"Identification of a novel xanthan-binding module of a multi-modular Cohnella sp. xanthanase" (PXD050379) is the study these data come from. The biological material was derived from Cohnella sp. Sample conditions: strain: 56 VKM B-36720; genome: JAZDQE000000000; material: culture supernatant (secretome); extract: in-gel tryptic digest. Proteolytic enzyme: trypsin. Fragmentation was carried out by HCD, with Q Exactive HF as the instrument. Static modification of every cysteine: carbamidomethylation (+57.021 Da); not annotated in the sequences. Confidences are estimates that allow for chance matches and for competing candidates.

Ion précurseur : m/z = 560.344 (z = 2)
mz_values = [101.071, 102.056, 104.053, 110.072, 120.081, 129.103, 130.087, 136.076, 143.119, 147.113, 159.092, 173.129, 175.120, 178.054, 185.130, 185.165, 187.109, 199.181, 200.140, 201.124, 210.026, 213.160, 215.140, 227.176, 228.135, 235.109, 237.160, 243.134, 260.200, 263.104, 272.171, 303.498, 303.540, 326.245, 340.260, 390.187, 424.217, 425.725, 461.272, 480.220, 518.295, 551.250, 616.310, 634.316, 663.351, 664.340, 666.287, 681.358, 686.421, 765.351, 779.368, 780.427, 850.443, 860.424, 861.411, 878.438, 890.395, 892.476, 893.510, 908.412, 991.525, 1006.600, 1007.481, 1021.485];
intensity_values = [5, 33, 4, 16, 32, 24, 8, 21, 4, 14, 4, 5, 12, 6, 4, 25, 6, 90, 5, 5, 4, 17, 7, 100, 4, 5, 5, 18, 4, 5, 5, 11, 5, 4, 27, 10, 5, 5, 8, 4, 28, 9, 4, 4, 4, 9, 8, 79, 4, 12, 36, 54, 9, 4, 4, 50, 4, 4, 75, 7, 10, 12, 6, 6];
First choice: ILLVYGGGSIK 99%
PTMs: none
Molecular formula: C53H90N12O14
Theoretical neutral mass: 1118.6699 Da
Bond coverage: 8 of 10
Observed mass: 1118.673 Da
Fragment ions: y1-H2O 129.10, y1-NH3 130.09, imm. Y 136.08, y1 147.11, internal SI-CO 173.13, internal LV-CO 185.17, a2 199.18, internal SI 201.12, internal LV 213.16, b2 227.18, y2 260.20, internal LLV 326.25, b3 340.26, y5 461.27, y6 518.30, y7-H2O 663.35, y7 681.36, y8 780.43, y9 893.51, y10 1006.60